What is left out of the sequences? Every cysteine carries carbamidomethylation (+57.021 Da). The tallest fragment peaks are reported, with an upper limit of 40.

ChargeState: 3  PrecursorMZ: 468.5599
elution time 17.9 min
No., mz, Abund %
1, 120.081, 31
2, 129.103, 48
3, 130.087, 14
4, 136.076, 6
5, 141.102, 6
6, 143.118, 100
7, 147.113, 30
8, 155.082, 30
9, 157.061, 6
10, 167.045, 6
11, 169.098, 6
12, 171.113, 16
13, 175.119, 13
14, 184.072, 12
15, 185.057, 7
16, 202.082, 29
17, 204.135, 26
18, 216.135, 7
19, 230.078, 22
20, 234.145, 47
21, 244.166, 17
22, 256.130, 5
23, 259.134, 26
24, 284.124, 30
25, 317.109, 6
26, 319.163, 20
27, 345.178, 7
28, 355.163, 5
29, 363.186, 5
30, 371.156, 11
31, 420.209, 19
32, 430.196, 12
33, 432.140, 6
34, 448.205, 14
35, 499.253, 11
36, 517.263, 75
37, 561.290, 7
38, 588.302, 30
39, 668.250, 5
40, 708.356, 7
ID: GLSNDDTIAPGESK
Confidence in the match: almost certain, 99%
PTMs: none; Molecular formula: C57H94N16O25; Calculated monoisotopic mass: 1402.6576 Da; Explained intensity: 78%; Bond coverage: 7 of 13; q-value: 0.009; Protein: Methane monooxygenase/ammonia monooxygenase subunit B (LMG27198_06180, A0A9W6GU36); Residues: 347-360; Precursor neutral mass: 1402.658 Da; Order taken from the database: G1-L2, S3-I8
Fragment ions: {"129.103": "y1-H2O", "130.087": "y1-NH3", "141.102": "internal AP-CO", "143.118": "a2", "147.113": "y1", "155.082": "internal PG", "169.098": "internal AP", "171.113": "b2", "184.072": "internal SN-H2O", "202.082": "internal SN", "216.135": "y2-H2O", "230.078": "internal ND", "234.145": "y2", "259.134": "y5++", "284.124": "internal PGE", "317.109": "internal SND", "345.178": "y3-H2O", "355.163": "b4-NH3", "363.186": "y3", "371.156": "internal PGES", "420.209": "y4", "430.196": "internal LSND", "432.140": "internal SNDD", "499.253": "y5-H2O", "517.263": "y5", "588.302": "y6"}

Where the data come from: Sample details: organism: bioreactor microbial community (Methylocystis, Pseudoxanthomonas, Meiothermus); treatment: methane with selenate as electron acceptor. enzyme=trypsin. The instrument was Q Exactive Plus, and the fragmentation method was HCD.